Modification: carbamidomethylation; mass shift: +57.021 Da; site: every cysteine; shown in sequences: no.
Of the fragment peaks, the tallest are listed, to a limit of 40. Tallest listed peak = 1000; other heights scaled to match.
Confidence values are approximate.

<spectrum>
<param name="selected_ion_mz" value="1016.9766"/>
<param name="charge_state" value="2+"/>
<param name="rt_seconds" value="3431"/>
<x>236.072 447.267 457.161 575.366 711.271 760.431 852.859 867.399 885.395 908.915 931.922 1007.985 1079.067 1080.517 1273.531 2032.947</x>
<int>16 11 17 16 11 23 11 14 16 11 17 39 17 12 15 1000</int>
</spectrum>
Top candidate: AVENAEDDTEQAWKDLAK
Conf.: 60%
Neutral mass: 2031.939 Da
Assigned peaks: y6 at 760.431; y15(2+) at 867.399; y16(2+) at 931.922; prec-18(2+) at 1007.985; b12 at 1273.531; prec at 2032.947

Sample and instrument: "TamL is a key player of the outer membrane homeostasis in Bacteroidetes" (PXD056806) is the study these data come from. Origin (species): Flavobacterium johnsoniae. Sample conditions: medium: CYE medium. For digestion, trypsin was used. The mass spectrometer used for acquisition was timsTOF Pro.